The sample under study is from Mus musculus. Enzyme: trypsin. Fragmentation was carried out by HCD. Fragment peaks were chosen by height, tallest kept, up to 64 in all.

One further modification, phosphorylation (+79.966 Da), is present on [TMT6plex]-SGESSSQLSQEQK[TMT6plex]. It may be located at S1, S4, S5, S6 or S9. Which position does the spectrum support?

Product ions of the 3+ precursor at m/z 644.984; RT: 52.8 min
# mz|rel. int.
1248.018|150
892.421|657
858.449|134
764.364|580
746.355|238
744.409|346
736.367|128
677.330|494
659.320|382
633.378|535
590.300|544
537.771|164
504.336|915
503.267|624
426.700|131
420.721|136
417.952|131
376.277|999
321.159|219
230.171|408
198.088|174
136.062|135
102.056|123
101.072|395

Agreement with b6+ at 764.364 and b7+ at 892.421 is found for S9 but not for S6. The assignment to S9 agrees with b5+ at 677.330, b6+ at 764.364 and b7+ at 892.421, while the assignment to S5 does not. b4+ at 590.300, b6+ at 764.364 and b7+ at 892.421 can be explained by S9 but not by S4. Site assignment: S9 ([TMT6plex]-SGESSSQLS[Phospho]QEQK[TMT6plex]).

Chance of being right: 99%
Assignments: 376.28 = y1+ +K[TMT6plex], 504.34 = y2+ +Q, 633.38 = y3+ +E, 503.27 = b3+ +[TMT6plex]-SGE, 590.30 = b4+ +S, 677.33 = b5+ +S, 764.36 = b6+ +S, 892.42 = b7+ +Q, 744.41 = y4-NH3+, 659.32 = b5-H2O+, 746.36 = b6-H2O+, 736.37 = a6+, 101.07 = immonium Q, 102.06 = immonium E, 230.17 = tag ion